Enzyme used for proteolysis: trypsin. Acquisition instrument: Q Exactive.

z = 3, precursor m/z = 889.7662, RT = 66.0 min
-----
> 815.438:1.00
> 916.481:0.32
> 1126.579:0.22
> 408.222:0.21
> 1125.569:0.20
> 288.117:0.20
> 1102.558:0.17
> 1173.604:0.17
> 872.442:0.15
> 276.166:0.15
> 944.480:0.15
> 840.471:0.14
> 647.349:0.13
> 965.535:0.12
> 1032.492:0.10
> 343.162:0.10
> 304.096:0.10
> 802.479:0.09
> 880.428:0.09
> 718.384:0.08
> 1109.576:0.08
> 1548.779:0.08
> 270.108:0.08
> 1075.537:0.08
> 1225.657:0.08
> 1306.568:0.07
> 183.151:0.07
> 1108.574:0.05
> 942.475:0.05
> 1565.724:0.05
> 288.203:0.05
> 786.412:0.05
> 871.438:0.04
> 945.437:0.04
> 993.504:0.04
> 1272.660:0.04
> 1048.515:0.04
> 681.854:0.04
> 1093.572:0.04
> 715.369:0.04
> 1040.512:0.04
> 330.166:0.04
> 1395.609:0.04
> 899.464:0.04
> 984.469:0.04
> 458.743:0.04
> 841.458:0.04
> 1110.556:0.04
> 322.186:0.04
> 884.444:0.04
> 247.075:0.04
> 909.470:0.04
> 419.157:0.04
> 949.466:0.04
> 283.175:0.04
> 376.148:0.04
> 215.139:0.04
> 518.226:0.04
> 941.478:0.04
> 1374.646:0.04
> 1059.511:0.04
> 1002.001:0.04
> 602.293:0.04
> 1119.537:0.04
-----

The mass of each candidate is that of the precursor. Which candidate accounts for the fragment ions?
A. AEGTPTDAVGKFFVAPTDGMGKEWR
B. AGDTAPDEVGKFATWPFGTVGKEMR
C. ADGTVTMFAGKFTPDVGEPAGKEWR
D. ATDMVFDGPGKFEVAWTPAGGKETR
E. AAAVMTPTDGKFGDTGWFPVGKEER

Answer: D
Matched b and y ions stand at 0 for A, 1 for B, 0 for C, 19 for D and 0 for E.

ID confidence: 99%
What each peak is:
* 276.166 = y(2) +TR
* 647.349 = y(6)
* 718.384 = y(7) +A
* 815.438 = y(8) +P
* 408.222 = y(8)^2+
* 916.481 = y(9) +T
* 458.743 = y(9)^2+
* 1102.558 = y(10) +W
* 1173.604 = y(11) +A
* 1272.660 = y(12) +V
* 1548.779 = y(14) +FE
* 944.480 = y(18)^2+
* 1002.001 = y(19)^2+ +D
* 1075.537 = y(20)^2+ +F
* 288.117 = b(3) +ATD
* 419.157 = b(4) +M
* 518.226 = b(5) +V
* 1395.609 = b(13)
* 1565.724 = b(15) +VA
* 899.464 = y(9)-17
* 270.108 = b(3)-18
* 247.075 = internal DM
* 283.175 = internal PGK